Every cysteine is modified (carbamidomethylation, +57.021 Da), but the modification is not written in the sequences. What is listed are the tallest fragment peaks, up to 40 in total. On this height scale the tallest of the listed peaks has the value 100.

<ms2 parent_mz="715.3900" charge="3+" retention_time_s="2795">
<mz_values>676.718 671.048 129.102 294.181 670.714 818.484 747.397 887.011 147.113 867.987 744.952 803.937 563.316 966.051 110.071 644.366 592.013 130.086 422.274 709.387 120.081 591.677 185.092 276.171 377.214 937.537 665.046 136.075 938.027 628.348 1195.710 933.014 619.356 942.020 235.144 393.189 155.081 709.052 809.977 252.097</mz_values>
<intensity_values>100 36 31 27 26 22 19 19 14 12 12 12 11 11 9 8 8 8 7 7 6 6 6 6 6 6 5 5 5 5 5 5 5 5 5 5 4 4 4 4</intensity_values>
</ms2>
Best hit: DPGTHFSLILRDQEIKFK
Confidence: 60%
Precursor neutral mass: 2143.148 Da
Peak labels: 110.071 (immonium H) | 120.081 (immonium F) | 129.102 (y1-H2O) | 130.086 (y1-NH3) | 147.113 (y1) | 185.092 (a2) | 252.097 (b3-H2O) | 276.171 (y2-H2O) | 294.181 (y2) | 422.274 (y3) | 709.387 (precursor-H2O 3+) | 809.977 (y13-H2O 2+) | 938.027 (y15 2+)

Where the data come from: organism=Homo sapiens. Protease: trypsin. These are HCD spectra.